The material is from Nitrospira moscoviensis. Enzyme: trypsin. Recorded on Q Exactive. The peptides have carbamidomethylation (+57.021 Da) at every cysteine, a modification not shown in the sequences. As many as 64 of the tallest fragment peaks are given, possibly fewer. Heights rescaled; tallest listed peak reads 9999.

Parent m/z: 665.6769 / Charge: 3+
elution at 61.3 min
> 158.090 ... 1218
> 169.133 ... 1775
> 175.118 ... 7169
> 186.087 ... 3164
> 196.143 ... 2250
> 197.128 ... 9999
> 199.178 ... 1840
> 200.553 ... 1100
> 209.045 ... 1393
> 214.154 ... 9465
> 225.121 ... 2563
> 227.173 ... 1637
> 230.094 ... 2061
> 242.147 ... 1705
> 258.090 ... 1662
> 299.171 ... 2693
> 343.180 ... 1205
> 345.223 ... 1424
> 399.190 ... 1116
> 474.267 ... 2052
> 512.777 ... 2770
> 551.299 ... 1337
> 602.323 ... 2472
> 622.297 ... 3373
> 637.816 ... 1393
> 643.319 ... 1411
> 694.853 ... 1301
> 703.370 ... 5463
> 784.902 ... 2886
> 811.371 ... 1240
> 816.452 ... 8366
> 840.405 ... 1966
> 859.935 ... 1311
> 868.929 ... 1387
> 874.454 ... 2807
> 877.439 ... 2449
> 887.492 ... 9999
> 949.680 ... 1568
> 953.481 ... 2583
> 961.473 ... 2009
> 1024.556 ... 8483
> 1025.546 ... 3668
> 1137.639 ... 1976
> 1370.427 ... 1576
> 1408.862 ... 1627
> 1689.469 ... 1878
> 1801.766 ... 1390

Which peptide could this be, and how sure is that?
QIGQGSEGTIHALTQGLER
Confidence in the match: 0.99

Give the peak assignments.
  158.09 y1-NH3
  175.12 y1
  186.09 internal GQ
  214.15 a2
  225.12 b2-NH3
  242.15 b2
  299.17 b3
  343.18 y6-H2O²⁺
  474.27 y4
  512.78 y9²⁺
  602.32 y5
  637.82 b13-H2O²⁺
  703.37 y6
  784.90 y15²⁺
  816.45 y7
  868.93 y17-NH3²⁺
  877.44 y17²⁺
  887.49 y8
  1024.56 y9
  1137.64 y10

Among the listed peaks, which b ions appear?
b2 and b3.

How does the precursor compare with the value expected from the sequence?
The m/z calculates to 665.6800, so the error is -4.6 ppm.

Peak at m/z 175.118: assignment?
That's y1 at m/z 175.118, in other words the last residue (R), charge 1+.

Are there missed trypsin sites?
The peptide contains none.